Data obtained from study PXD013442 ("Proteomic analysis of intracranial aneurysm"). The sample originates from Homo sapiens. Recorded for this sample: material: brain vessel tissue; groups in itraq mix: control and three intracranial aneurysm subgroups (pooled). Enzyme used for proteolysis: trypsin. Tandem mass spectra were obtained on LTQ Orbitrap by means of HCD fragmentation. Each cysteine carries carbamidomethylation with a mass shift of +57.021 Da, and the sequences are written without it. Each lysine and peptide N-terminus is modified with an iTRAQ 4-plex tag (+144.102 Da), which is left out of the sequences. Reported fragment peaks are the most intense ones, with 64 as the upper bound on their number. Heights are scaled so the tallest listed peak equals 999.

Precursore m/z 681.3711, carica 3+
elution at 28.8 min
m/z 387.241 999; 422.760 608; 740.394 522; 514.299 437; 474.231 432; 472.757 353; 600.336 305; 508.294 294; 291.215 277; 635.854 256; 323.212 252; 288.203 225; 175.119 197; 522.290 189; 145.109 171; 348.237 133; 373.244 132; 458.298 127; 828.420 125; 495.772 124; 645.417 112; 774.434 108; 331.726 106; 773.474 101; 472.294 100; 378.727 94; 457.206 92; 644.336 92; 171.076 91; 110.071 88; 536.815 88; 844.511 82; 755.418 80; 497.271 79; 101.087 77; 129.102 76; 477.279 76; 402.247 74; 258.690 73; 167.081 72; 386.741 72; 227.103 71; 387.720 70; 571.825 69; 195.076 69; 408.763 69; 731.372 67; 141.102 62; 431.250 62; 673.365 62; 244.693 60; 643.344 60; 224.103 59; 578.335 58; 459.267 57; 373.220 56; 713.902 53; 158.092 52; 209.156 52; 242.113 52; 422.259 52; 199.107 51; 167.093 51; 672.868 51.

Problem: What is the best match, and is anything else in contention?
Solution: KVEQAVETEPEPELR [almost certain, 99%]

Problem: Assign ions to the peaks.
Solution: [(175.119, "y1"), (288.203, "y2"), (514.299, "y4"), (643.344, "y5"), (740.394, "y6"), (209.156, "b1(2+)"), (258.690, "b2(2+)"), (645.417, "b3"), (323.212, "b3(2+)"), (773.474, "b4"), (387.241, "b4(2+)"), (844.511, "b5"), (422.760, "b5(2+)"), (472.294, "b6(2+)"), (536.815, "b7(2+)"), (158.092, "y1-NH3"), (497.271, "y4-NH3"), (378.727, "b4-NH3(2+)"), (578.335, "b8-H2O(2+)"), (199.107, "internal EP-CO"), (227.103, "internal EP"), (145.109, "cleaved tag")]

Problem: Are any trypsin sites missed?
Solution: 1 left uncut: after K1.

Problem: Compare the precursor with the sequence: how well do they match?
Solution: The m/z calculates to 681.3718, so the error is -1.0 ppm.

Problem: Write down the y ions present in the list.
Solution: y1, y2, y4, y5 and y6.